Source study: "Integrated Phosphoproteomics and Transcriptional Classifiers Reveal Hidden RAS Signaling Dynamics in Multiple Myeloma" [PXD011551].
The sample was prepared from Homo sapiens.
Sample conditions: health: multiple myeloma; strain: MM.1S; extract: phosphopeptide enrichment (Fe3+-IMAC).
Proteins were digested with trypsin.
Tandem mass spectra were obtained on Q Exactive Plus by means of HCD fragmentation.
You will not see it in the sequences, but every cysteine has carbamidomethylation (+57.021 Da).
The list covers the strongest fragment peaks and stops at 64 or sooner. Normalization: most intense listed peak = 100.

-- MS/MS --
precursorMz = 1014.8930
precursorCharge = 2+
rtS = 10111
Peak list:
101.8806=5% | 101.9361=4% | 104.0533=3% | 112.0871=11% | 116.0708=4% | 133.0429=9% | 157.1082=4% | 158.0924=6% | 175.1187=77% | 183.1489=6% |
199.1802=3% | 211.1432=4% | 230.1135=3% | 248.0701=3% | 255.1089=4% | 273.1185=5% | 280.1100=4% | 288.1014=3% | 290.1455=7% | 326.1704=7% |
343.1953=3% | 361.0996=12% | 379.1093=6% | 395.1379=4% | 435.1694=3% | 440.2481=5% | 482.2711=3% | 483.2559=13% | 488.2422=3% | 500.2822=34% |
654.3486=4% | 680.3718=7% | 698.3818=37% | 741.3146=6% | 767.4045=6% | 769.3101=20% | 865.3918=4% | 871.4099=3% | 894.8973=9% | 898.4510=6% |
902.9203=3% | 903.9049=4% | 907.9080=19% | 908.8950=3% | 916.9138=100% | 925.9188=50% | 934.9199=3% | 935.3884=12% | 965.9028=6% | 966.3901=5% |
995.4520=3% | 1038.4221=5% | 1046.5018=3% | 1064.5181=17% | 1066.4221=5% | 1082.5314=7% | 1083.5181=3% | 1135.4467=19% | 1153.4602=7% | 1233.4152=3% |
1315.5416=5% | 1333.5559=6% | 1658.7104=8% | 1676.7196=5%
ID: MSCFSRPS[+79.9663]MS[+79.9663]PTPLDR
How sure: 80%
Alternative assignments: MSCFS[+79.9663]RPSMS[+79.9663]PTPLDR, 10%; MSCFSRPS[+79.9663]MSPT[+79.9663]PLDR, 5%
Protein: Serine/arginine repetitive matrix protein 2 (SRRM2, Q9UQ35)
Protein positions: 2114-2129
Species: Homo sapiens
Measured neutral mass: 2027.771 Da
Fragment annotation for the leading candidate: [(175.1187, "y1"), (290.1455, "y2"), (500.2822, "y4"), (698.3818, "y6"), (379.1093, "b3"), (769.3101, "b6"), (157.1082, "y1-H2O"), (158.0924, "y1-NH3"), (273.1185, "y2-NH3"), (482.2711, "y4-H2O"), (483.2559, "y4-NH3"), (680.3718, "y6-H2O"), (767.4045, "y7-H3PO4"), (898.4510, "y8-H3PO4"), (361.0996, "b3-H2O"), (935.3884, "b8-H3PO4"), (1066.4221, "b9-H3PO4"), (1233.4152, "b10-H3PO4"), (741.3146, "a6"), (965.9028, "p-H3PO4++"), (183.1489, "internal PL-CO"), (211.1432, "internal PL"), (248.0701, "internal SC"), (326.1704, "internal PLD"), (395.1379, "internal SCF"), (104.0533, "imm(M)"), (112.0871, "imm(R-NH3)"), (133.0429, "imm(C(cam))")]